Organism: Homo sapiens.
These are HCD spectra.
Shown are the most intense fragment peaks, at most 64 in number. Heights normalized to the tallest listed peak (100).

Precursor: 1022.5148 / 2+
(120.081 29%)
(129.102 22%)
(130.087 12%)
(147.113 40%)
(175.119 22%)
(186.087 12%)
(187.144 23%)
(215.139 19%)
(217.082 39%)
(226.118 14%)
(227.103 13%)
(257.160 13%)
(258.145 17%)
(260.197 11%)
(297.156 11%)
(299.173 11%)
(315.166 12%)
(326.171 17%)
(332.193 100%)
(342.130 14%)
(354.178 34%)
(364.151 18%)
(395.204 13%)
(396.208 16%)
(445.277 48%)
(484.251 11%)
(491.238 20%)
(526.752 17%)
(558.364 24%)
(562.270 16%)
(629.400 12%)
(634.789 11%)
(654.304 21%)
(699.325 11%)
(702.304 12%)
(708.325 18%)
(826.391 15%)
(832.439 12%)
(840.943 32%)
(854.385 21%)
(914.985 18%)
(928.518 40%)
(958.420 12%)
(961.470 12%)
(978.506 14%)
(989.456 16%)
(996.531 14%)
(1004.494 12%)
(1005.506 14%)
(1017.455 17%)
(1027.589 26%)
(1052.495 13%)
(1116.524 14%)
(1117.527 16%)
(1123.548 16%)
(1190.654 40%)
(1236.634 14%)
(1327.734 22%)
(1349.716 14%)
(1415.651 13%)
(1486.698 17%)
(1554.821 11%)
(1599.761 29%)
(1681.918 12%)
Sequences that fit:
1. SEFPGAQHYVGGNAALIGQK, 99%
Mods: none
Monoisotopic mass: 2043.0174 Da
Cleavages seen: 11 of 19
Protein: ADP-dependent glucokinase (ADPGK, Q9BRR6)
Species: Homo sapiens
Measured neutral mass: 2043.015 Da
Residues whose order the peaks leave open: S1-E2, P4-Q7, G11-A14, G18-Q19
Peak assignments:
imm F 120.081
y1-H2O+ 129.102
y1-NH3+ 130.087
y1+ 147.113
NA internal 186.087
b2+ 217.082
PGA internal 226.118
y2-H2O+ 257.160
y2-NH3+ 258.145
IGQ internal 299.173
y3-NH3+ 315.166
y3+ 332.193
PGAQ internal 354.178
b3+ 364.151
y4+ 445.277
PGAQH internal 491.238
y5+ 558.364
y6+ 629.400
PGAQHY internal 654.304
b14-H2O++ 699.325
b14++ 708.325
a8+ 826.391
y17-NH3++ 832.439
y17++ 840.943
b8+ 854.385
y10+ 928.518
a9+ 989.456
b9+ 1017.455
y11+ 1027.589
b10+ 1116.524
b10+ isotope 1117.527
y12+ 1190.654
y13+ 1327.734
b14+ 1415.651
b15+ 1486.698
b16+ 1599.761